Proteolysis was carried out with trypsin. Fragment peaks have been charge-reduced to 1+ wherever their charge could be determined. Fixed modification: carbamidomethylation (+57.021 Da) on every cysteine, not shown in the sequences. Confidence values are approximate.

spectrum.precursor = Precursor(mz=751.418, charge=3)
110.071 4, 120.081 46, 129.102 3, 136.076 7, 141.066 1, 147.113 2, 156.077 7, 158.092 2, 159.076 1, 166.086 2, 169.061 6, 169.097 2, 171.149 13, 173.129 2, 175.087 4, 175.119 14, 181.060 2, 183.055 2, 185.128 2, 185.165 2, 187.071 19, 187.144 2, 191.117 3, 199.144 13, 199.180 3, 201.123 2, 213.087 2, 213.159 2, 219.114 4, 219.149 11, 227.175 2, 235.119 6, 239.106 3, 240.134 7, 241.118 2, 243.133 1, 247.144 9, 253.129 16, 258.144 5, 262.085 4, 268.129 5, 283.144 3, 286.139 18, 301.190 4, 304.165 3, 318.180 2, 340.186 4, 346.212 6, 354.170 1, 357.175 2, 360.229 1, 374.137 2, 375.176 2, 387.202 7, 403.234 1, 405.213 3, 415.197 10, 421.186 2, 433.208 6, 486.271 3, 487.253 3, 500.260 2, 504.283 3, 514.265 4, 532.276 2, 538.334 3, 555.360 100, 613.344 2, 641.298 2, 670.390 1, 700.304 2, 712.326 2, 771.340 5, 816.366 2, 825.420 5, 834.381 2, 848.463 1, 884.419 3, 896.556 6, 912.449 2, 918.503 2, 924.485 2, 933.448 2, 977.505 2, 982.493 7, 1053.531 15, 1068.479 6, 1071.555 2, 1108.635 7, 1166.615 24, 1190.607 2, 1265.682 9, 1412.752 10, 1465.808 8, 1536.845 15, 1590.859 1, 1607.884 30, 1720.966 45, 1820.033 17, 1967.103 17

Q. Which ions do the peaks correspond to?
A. y1 +R at 175.119 | y5 at 555.360 | y6 +D at 670.390 | y8 +II at 896.556 | y10 +PD at 1108.635 | y13 +SNR at 1465.808 | y14 +A at 1536.845 | y15 +A at 1607.884 | y16 +L at 1720.966 | y17 +V at 1820.033 | y18 +F at 1967.103 | b2 +EG at 187.071 | b3 +V at 286.139 | b4 +F at 433.208 | b5 +V at 532.276 | y1-NH3 at 158.092 | y5-NH3 at 538.334 | y15-NH3 at 1590.859 | b2-H2O at 169.061 | b3-H2O at 268.129 | b4-H2O at 415.197 | b5-H2O at 514.265 | b18-H2O²⁺ at 924.485 | a2 at 159.076 | a3 at 258.144 | a4 at 405.213 | a5 at 504.283 | int. PA at 169.097 | int. LA at 185.128 | int. VL-CO at 185.165 | int. II-CO at 199.180 | int. PD at 213.087 | int. VL at 213.159 | int. VF-CO at 219.149 | int. II at 227.175 | int. VF at 247.144 | int. GVF at 304.165 | int. VFV at 346.212 | int. FVL at 360.229 | int. GVFV at 403.234 | imm F at 120.081

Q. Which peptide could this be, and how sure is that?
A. EGVFVLAASNRPDIIDPAVLR [99%]

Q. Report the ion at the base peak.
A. Peak m/z 555.360 -> y5: the last 5 residues (PAVLR), charge 1+.

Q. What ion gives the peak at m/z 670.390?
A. m/z 670.390 is labelled y6, which refers to the last 6 residues (DPAVLR), charge 1+.